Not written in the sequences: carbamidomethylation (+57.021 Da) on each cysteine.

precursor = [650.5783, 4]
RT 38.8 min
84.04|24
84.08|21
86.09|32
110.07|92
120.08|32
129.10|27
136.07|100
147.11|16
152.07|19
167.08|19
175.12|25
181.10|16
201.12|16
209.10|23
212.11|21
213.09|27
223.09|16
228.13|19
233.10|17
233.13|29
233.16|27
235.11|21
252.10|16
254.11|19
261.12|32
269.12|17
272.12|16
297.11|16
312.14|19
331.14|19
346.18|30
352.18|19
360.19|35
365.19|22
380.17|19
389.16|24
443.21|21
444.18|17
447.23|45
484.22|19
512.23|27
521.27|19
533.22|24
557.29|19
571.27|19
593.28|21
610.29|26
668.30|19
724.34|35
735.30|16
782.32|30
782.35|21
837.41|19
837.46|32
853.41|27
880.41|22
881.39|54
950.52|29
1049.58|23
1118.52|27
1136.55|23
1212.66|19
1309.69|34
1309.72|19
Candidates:
- QGGAFSHGGVPSAHPYVLLNYTGNR [0.90]
Calculated monoisotopic mass: 2598.2728 Da
Precursor mass error: +4.4 ppm
Matched intensity: 30%
Backbone bonds with an ion: 9 of 24
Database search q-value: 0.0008
Measured neutral mass: 2598.284 Da
Stretches of unproven order: Q1-H14, P15-Y16, G23-N24
Fragment ions: imm(F) 120.08, y(1) 175.12, b(4)-NH3 297.11, y(3) 346.18, int. PYV 360.19, b(5)-H2O 443.21, b(5)-NH3 444.18, y(4) 447.23, y(5) 610.29, y(6) 724.34, b(9)-NH3 782.32, y(7) 837.41, b(10)-H2O 880.41, b(10)-NH3 881.39, y(8) 950.52, y(9) 1049.58, y(11) 1309.69

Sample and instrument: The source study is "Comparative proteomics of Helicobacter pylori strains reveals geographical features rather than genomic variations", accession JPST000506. Conditions of this sample: organism: Helicobacter pylori. The protein sample was treated with trypsin for digestion.